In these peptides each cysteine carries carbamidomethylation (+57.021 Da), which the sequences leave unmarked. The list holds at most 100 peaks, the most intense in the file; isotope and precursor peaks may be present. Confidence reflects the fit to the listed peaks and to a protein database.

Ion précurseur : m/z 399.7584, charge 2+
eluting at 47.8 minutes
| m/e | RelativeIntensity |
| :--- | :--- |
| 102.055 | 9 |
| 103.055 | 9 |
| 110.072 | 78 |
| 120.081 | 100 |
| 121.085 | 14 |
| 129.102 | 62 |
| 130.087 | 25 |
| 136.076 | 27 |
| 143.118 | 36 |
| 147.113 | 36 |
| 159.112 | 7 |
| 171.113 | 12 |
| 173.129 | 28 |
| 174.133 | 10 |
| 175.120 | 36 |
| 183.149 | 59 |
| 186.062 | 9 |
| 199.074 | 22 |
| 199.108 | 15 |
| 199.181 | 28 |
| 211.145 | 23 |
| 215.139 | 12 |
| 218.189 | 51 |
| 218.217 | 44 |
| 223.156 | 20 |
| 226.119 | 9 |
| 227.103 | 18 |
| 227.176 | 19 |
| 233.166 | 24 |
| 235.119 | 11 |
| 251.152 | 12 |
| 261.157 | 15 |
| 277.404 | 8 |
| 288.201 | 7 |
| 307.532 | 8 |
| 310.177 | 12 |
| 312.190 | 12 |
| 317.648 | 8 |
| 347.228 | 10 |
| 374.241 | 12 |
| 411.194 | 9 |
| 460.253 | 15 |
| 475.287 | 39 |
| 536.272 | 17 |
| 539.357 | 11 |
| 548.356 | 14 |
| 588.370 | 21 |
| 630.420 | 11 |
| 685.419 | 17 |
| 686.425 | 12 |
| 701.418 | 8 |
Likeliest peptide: LPITLNK
Match probability: 0.98
Alternatives: none close
PTMs: none; Molecular formula: C37H67N9O10; Mass error: +1.4 ppm; Intensity explained: 29%; Backbone bonds with an ion: 6 of 6; Residues the ladder does not order: none
Matched peaks:
* 129.102 = y1-H2O
* 130.087 = y1-NH3
* 147.113 = y1
* 183.149 = a2
* 211.145 = b2
* 261.157 = y2
* 312.190 = PIT internal
* 374.241 = y3
* 475.287 = y4
* 588.370 = y5
* 685.419 = y6
* 686.425 = y6 13C

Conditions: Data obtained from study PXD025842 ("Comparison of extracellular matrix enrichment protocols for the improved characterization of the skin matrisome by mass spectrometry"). Source species: Mus musculus. The study compares four protocols for enriching extracellular matrix proteins from mouse back skin (compartmental enrichment, chemical decellularization, enzymatic decellularization with phospholipase A2, and detergent solubility profiling) against total skin lysates. Each protocol yields several sequential extraction-buffer fractions plus an insoluble pellet, all analysed by proteomics. Three mice were processed in parallel with all protocols. The sample: material: back skin; extract: enzymatic decellularization (phospholipase A2). The protease here was trypsin. Data were collected on Q Exactive HF.